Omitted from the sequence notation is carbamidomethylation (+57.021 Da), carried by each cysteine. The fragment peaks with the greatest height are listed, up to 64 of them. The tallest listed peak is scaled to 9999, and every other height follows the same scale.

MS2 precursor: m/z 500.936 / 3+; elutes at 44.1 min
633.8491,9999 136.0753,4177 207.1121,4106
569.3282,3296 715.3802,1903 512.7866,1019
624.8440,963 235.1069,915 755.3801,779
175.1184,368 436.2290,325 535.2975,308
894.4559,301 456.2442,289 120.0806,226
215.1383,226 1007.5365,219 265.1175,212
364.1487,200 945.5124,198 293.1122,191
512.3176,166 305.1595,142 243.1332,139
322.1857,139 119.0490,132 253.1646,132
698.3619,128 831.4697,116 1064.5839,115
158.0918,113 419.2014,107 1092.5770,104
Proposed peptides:
#1 AYELLRGYVNFR, 0.99
Share of listed intensity explained: 97%
Cleavages seen: 11 of 11
Source protein: Retinaldehyde-binding protein 1 (RLBP1, P12271)
Species: Homo sapiens
Order taken from the database: none
Annotation: 633.8491 = y10++ | 136.0753 = imm. Y | 207.1121 = a2 | 569.3282 = y9++ | 715.3802 = y11++ | 512.7866 = y8++ | 624.8440 = y10-H2O++ | 235.1069 = b2 | 755.3801 = y6 | 175.1184 = y1 | 436.2290 = y3 | 535.2975 = y4 | 894.4559 = y7-NH3 | 456.2442 = y7++ | 120.0806 = imm. F | 215.1383 = EL-CO internal | 1007.5365 = y8-NH3 | 265.1175 = YE-CO internal | 364.1487 = b3 | 293.1122 = YE internal | 512.3176 = ELLR internal | 305.1595 = y2-NH3 | 243.1332 = EL internal | 322.1857 = y2 | 698.3619 = y5 | 158.0918 = y1-NH3 | 419.2014 = y3-NH3

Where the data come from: The sample derives from Homo sapiens. The peptides result from digestion with trypsin. The experiment used HCD for fragmentation.